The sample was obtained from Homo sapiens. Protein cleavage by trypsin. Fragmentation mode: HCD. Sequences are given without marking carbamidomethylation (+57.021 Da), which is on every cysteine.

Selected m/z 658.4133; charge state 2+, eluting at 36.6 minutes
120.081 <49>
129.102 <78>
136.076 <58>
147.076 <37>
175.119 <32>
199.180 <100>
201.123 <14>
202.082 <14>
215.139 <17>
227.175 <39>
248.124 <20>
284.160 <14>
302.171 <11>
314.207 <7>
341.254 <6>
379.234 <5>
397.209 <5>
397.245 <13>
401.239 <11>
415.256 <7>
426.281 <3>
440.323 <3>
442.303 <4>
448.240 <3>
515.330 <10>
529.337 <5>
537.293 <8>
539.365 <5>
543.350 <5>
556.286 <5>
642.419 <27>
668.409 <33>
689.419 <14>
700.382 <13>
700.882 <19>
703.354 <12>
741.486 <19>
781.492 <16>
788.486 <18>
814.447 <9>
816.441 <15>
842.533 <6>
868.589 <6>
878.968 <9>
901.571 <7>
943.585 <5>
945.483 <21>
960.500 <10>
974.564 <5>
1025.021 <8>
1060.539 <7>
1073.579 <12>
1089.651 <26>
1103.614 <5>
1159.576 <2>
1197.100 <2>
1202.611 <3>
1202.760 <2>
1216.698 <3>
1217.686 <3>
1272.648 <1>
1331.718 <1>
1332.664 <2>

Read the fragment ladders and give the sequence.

The precursor m/z of 658.4133 at charge 2+ translates to a neutral mass of 1314.812 Da.

y ladder, starting at 19.018 for water plus a proton, read from the C-terminus:
y1 147.076: +128.058 = Q
y2 248.124: +101.048 = T
y4 448.240: +200.116 = a gap that could be L/I + S, or T + V
y6 689.419: +241.179 = a gap that could be K + L/I
y7 788.486: +99.067 = V
y8 901.571: +113.085 = L/I
y10 1089.651: +188.080 = a gap that could be G + M, or S + T
Remainder from the last y ion to MH+: 226.17 = tentatively L/I + L/I

b-ion series, N-terminus onward, starting at 1.007 (a proton):
b2 227.175: +226.168 = tentatively L/I + L/I
b3 314.207: +87.032 = S
b4 415.256: +101.049 = T
b 868.589: +453.333 = residues not identified by this step

Together the steps give [gap 226.168]STLV[gap 241.179][gap 200.116]TQ, with each open stretch written as its mass. L = Leu or Ile.

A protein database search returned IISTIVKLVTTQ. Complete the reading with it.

The gap of 226.168 is II, calculated 226.168.
The gap of 241.179 is KL, calculated 241.179.
The gap of 200.116 is VT, calculated 200.116.
Its calculated mass is 1314.812 Da, and the precursor gives 1314.812.

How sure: confident
Ions assigned:
147.076  y(1)
199.180  a(2)
227.175  b(2)
248.124  y(2)
284.160  int(IST-18)
302.171  int(IST)
314.207  b(3)
341.254  int(IVK)
397.245  b(4)-18
401.239  int(STIV)
415.256  b(4)
426.281  b(8)-17^2+
440.323  int(VKLV)
442.303  int(TIVK)
448.240  y(4)
689.419  y(6)
788.486  y(7)
868.589  b(8)
901.571  y(8)
1089.651  y(10)